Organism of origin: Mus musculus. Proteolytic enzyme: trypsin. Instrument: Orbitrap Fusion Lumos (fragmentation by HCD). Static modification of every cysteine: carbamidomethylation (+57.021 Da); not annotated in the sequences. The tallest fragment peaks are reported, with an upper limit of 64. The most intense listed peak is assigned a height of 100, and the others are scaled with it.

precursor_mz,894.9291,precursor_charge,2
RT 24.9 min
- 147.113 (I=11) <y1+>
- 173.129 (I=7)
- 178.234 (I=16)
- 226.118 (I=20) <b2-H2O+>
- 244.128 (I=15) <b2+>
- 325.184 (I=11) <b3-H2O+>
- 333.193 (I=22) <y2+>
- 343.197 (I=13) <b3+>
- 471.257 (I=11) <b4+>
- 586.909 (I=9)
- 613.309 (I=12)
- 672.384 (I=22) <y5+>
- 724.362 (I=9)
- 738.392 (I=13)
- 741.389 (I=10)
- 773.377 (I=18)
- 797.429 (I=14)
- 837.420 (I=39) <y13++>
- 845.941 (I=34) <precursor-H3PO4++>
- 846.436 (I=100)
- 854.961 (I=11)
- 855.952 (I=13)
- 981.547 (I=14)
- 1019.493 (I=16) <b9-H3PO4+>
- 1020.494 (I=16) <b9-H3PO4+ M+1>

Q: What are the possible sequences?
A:
#1 DKVQDNHLS[Phospho]PNKWK	0.99

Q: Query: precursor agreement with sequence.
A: The calculated m/z equals 894.9251; accordingly, the error equals +4.5 ppm.